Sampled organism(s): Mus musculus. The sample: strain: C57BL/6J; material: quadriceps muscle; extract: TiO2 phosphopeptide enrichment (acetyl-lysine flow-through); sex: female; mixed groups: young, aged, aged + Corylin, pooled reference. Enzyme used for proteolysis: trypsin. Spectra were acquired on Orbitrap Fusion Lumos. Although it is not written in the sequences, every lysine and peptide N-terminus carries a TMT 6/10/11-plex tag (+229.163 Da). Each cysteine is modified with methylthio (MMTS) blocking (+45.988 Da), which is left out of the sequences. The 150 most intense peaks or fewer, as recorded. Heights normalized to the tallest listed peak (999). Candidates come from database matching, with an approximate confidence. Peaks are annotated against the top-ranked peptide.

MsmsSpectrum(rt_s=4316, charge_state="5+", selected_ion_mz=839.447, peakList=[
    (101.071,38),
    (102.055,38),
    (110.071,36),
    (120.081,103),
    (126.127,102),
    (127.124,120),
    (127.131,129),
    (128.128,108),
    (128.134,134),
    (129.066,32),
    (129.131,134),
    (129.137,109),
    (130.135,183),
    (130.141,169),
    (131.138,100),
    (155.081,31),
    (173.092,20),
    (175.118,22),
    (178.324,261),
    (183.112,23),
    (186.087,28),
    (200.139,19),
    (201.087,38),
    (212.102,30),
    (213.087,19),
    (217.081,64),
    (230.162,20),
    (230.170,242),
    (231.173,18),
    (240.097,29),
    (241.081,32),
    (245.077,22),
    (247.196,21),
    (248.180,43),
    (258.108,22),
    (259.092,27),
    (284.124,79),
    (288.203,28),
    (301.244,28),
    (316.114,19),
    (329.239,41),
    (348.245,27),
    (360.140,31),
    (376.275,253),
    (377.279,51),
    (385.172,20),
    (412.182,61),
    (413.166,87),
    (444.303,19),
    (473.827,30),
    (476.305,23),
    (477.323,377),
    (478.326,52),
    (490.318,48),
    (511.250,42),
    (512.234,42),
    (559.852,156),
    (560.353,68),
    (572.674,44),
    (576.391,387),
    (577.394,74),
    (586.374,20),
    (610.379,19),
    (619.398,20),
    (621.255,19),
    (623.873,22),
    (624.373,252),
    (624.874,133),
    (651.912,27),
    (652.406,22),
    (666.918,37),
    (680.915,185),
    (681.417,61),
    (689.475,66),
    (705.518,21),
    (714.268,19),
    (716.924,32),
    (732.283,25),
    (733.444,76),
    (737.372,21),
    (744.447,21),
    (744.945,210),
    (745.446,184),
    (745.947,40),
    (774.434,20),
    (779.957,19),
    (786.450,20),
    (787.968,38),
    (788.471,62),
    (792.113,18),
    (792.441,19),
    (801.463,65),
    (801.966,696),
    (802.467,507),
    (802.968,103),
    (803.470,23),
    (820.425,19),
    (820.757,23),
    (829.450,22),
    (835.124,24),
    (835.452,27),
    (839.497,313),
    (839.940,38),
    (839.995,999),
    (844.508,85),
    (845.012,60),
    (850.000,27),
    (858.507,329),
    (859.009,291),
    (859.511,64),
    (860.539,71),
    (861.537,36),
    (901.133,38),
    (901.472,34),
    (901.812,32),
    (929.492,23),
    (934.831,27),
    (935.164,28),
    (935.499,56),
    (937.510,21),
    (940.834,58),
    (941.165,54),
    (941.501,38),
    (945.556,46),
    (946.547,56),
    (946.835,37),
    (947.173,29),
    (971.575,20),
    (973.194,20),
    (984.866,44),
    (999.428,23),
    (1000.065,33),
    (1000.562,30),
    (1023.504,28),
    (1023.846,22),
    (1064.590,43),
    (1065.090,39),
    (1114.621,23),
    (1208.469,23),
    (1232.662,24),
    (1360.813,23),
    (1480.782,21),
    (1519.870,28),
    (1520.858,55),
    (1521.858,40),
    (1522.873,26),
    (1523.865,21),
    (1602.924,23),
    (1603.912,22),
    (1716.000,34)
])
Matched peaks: 101.071 [imm Q], 102.055 [imm E], 120.081 [imm F], 126.127 [reporter ion], 127.124 [reporter ion], 127.131 [reporter ion], 128.128 [reporter ion], 128.134 [reporter ion], 129.131 [reporter ion], 129.137 [reporter ion], 130.135 [reporter ion], 130.141 [reporter ion], 131.138 [reporter ion], 155.081 [internal-PG], 186.087 [internal-QG], 217.081 [internal-TD], 230.162 [y2-H2O++], 230.170 [tag ion], 231.173 [tag ion isotope], 240.097 [internal-EQ-H2O], 241.081 [internal-EE-H2O], 245.077 [internal-DE], 258.108 [internal-EQ], 259.092 [internal-EE], 284.124 [internal-PGE], 301.244 [a1+], 329.239 [b1+], 360.140 [internal-TEE], 376.275 [y1+], 377.279 [y1+ isotope], 412.182 [internal-PGEQ], 473.827 [b4++], 476.305 [b2+], 477.323 [y2+], 478.326 [y2+ isotope], 511.250 [internal-PGEQV], 559.852 [b6++], 560.353 [b6++ isotope], 576.391 [y3+], 577.394 [y3+ isotope], 624.373 [b7++], 624.874 [b7++ isotope], 680.915 [b8++], 681.417 [b8++ isotope], 689.475 [y4+], 744.945 [b9++], 745.446 [b9++ isotope], 745.947 [b9++ 2nd isotope], 801.966 [b10++], 802.467 [b10++ isotope], 802.968 [b10++ 2nd isotope], 803.470 [b10++ 3rd isotope], 850.000 [b11-NH3++], 858.507 [b11++], 859.009 [b11++ isotope], 859.511 [b11++ 2nd isotope], 860.539 [y6+], 861.537 [y6+ isotope], 971.575 [y7-NH3+], 1000.065 [b14++], 1000.562 [b14++ isotope], 1232.662 [y9+], 1360.813 [b8+], 1480.782 [y11+], 1602.924 [b10+], 1716.000 [b11+]
Peptide matches:
  VFLKGDELQNIPGEQVTEEQFTDEQGNIVTK | 0.99
Modifications: only the fixed ones
Elemental formula: C177[13C]12H301N42[15N]3O61
Matched intensity: 63%
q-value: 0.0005
Protein match: Isoform Mu7 of Ankyrin-1 (Ank1, Q02357-7)
Position in protein: 70-100